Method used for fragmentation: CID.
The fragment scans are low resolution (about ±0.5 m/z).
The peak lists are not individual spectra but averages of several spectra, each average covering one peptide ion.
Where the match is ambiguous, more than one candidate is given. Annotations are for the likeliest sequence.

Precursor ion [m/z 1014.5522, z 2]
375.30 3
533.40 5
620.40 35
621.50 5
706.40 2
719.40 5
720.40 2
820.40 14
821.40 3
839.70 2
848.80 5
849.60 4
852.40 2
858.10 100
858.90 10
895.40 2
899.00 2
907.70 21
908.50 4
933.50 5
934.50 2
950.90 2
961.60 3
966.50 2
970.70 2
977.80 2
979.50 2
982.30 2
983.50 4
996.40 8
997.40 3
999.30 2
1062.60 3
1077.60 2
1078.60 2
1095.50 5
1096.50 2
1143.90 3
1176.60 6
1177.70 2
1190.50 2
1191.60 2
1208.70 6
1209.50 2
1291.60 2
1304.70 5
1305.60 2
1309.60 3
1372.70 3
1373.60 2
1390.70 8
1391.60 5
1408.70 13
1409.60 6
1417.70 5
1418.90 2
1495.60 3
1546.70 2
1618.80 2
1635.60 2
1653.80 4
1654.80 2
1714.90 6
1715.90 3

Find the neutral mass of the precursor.
2027.090 Da [(m/z − 1.00728) × 2].

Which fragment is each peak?
375.30 = y3 +SLR, 533.40 = y5 +SA, 620.40 = y6 +S, 719.40 = y7 +V, 820.40 = y8 +T, 933.50 = y9 +I, 1062.60 = y10 +E, 1176.60 = y11 +N, 1304.70 = y12 +Q, 1417.70 = y13 +L, 1546.70 = y14 +E, 1714.90 = y16 +PA, 858.10 = y16^2+, 907.70 = y17^2+ +V, 966.50 = b9, 1095.50 = b10 +E, 1208.70 = b11 +I, 1309.60 = b12 +T, 1408.70 = b13 +V, 1653.80 = b16 +SSA, 706.40 = b7-H2O, 1077.60 = b10-H2O, 1191.60 = b11-NH3, 1390.70 = b13-H2O, 621.50 = y6 13C, 720.40 = y7 13C, 821.40 = y8 13C, 934.50 = y9 13C, 1096.50 = b10 13C, 1177.70 = y11 13C, 1209.50 = b11 13C, 1305.60 = y12 13C, 1391.60 = b13-H2O 13C, 1409.60 = b13 13C, 1654.80 = b16 13C, 1715.90 = y16 13C

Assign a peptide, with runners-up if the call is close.
#1 TIVPAELQNEITVSSASLR (confidence 99%)